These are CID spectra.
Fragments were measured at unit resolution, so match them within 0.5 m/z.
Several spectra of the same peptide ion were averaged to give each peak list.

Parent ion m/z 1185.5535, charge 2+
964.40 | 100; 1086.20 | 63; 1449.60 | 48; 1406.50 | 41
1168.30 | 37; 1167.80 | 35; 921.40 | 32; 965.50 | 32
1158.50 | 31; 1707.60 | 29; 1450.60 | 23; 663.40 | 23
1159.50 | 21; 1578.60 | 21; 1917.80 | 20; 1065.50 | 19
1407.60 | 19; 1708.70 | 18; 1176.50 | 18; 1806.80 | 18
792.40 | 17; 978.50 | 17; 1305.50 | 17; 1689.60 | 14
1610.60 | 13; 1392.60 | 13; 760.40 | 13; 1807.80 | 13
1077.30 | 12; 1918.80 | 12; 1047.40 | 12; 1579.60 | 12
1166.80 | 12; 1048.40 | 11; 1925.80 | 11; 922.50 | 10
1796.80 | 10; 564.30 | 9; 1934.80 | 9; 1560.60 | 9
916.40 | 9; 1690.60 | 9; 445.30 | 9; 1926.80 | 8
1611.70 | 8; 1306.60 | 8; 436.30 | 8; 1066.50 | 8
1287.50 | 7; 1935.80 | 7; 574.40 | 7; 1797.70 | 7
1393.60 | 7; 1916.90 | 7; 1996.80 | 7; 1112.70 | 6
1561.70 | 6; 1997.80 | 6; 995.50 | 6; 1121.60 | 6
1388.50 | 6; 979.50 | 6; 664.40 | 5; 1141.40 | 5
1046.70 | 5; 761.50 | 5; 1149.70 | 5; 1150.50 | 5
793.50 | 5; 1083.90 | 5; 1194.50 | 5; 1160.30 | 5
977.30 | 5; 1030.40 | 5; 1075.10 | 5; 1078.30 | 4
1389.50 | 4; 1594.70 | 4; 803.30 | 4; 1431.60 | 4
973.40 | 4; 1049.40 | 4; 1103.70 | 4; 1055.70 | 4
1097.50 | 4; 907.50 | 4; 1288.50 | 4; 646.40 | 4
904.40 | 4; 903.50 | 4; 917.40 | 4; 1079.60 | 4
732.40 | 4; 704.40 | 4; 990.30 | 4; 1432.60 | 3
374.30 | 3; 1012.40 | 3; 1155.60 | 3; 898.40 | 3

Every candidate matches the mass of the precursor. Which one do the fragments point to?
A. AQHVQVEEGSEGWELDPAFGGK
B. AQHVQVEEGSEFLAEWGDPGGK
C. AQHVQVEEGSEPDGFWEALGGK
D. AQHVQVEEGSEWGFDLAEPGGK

AQHVQVEEGSEPDGFWEALGGK, labeled C.

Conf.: 99%
Fragment assignments:
374.30 y4+
445.30 y5+
574.40 y6+
760.40 y7+
907.50 y8+
964.40 y9+
1079.60 y10+
1305.50 y12+
1392.60 y13+
1449.60 y14+
1578.60 y15+
1707.60 y16+
1806.80 y17+
1934.80 y18+
1086.20 y20++
436.30 b4+
564.30 b5+
663.40 b6+
792.40 b7+
921.40 b8+
978.50 b9+
1065.50 b10+
1194.50 b11+
1406.50 b13+
1610.60 b15+
1796.80 b16+
1925.80 b17+
1996.80 b18+
1158.50 y11-H2O+
1287.50 y12-H2O+
1431.60 y14-H2O+
1560.60 y15-H2O+
1689.60 y16-H2O+
1916.90 y18-H2O+
1917.80 y18-NH3+
903.50 b8-H2O+
904.40 b8-NH3+
1047.40 b10-H2O+
1388.50 b13-H2O+
664.40 b6+ iso1
761.50 y7+ iso1
793.50 b7+ iso1
922.50 b8+ iso1
965.50 y9+ iso1
979.50 b9+ iso1
1066.50 b10+ iso1
1306.60 y12+ iso1
1393.60 y13+ iso1
1407.60 b13+ iso1
1450.60 y14+ iso1
1579.60 y15+ iso1
1611.70 b15+ iso1
1690.60 y16-H2O+ iso1
1708.70 y16+ iso1
1797.70 b16+ iso1
1807.80 y17+ iso1
1918.80 y18-NH3+ iso1
1926.80 b17+ iso1
1935.80 y18+ iso1
1997.80 b18+ iso1